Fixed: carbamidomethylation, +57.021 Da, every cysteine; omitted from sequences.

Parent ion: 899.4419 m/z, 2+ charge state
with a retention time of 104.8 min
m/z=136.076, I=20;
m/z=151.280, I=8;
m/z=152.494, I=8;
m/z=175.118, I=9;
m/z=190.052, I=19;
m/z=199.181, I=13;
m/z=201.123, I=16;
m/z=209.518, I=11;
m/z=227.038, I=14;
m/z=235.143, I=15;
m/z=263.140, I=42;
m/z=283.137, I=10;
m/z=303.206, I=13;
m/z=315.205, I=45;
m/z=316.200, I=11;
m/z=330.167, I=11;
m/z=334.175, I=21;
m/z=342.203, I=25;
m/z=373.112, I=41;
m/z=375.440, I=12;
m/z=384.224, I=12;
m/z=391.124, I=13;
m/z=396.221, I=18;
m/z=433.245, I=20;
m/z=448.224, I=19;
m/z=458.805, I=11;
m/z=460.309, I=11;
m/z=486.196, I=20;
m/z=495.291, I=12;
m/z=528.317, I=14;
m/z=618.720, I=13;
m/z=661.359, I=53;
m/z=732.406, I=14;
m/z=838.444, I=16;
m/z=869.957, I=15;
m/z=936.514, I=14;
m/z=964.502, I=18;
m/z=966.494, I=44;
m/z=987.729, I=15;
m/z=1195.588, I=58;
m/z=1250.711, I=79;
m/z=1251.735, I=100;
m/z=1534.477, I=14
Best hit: (ac)-M(ox)NSLVTQYAAPLFER
Confidence: 0.99
Formula: C80H124N20O25S
Theoretical neutral mass: 1796.8767 Da
Intensity explained: 29%
Bond coverage: 6 of 14
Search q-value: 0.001
Protein: Fatty acid elongase 2 (ELO2, P25358)
Position in protein: 1-15
Organism: Saccharomyces cerevisiae
Neutral mass: 1796.869 Da
Order not fixed by the main ion series: N2-S3, L4-V5, T6-Q7, Y8-A10, P11-E14
Assigned peaks:
* 136.08 = imm. Y
* 175.12 = y1
* 190.05 = b1
* 373.11 = b3-18
* 391.12 = b3
* 486.20 = b4-18
* 661.36 = y5
* 966.49 = y8
* 1195.59 = y10

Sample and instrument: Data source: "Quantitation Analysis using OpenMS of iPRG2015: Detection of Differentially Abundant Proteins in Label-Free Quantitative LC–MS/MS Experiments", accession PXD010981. In terms of species, the sample is from Saccharomyces cerevisiae. Benchmark study testing how statistical analysis affects the detection of differentially abundant proteins in label-free LC-MS/MS. Four samples with a constant yeast tryptic digest background were spiked with six proteins at different known amounts, and each sample was analysed in three acquisitions. This project holds the OpenMS analysis exported to mzTab. Sample conditions: strain: S288c (ATCC 204508); material: tryptic digest of whole cells with spiked-in protein digests; spike-in mixture: sample 1. Proteolytic enzyme: trypsin. Which instrument and fragmentation? Q Exactive and HCD.